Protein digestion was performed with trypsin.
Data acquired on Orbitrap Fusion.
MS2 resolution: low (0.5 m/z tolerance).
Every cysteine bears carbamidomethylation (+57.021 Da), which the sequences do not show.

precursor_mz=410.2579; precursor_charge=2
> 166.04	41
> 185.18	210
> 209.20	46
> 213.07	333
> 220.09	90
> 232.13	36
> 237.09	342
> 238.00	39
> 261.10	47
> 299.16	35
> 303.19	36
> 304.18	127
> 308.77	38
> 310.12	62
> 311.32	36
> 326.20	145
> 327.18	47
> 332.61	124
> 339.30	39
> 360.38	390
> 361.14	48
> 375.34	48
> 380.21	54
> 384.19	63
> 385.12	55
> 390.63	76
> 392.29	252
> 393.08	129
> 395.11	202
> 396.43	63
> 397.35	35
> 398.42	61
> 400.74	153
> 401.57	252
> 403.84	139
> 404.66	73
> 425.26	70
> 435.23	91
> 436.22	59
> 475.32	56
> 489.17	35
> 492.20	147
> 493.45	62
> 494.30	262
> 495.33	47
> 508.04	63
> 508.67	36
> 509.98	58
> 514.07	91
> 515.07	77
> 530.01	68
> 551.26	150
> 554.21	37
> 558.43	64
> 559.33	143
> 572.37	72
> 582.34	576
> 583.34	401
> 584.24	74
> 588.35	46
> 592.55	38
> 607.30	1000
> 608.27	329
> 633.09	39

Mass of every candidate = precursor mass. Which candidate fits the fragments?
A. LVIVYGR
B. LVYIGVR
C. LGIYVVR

LVIVYGR, choice A.

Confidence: 90%
Ions assigned: y5 (607.30) | b2 (213.07) | y5 isotope (608.27) | y4 (494.30) | a2 (185.18) | y3 (395.11) | b3 (326.20) | y5^2 (304.18) | b4 (425.26) | y4 isotope (495.33) | b5 (588.35) | y2 (232.13)